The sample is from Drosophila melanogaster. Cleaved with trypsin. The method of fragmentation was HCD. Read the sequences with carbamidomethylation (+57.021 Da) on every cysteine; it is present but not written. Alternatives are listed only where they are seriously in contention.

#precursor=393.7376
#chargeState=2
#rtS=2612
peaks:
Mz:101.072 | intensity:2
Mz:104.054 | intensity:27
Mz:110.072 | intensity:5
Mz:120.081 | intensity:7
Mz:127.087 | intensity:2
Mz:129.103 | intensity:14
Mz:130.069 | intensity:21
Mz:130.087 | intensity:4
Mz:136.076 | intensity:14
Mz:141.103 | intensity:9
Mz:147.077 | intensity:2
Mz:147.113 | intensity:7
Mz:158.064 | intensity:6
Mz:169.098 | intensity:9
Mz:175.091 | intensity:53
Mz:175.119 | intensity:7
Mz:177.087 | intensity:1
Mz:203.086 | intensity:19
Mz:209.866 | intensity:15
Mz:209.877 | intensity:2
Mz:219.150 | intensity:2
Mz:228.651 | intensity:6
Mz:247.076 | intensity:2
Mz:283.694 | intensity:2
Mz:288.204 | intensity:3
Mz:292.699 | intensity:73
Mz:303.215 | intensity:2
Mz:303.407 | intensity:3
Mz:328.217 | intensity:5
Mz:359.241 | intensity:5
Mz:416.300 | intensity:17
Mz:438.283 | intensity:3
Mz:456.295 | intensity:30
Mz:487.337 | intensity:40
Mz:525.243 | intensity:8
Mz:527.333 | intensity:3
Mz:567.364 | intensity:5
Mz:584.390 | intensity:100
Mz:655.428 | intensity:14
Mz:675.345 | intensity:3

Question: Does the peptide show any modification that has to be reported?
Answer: No, none.

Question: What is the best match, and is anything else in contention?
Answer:
1. MAPALRK (confidence 0.99)

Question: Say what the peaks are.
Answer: 147.113 -> y1; 303.215 -> y2; 416.300 -> y3; 487.337 -> y4; 584.390 -> y5; 292.699 -> y5^2; 655.428 -> y6; 328.217 -> y6^2; 203.086 -> b2; 129.103 -> y1-H2O; 130.087 -> y1-NH3; 567.364 -> y5-NH3; 175.091 -> a2; 141.103 -> internal-AP-CO; 169.098 -> internal-AP; 438.283 -> internal-PALR; 104.054 -> imm(M)

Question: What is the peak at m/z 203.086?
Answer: The peak at m/z 203.086 comes from b2, that is, the first 2 residues (MA), charge 1+.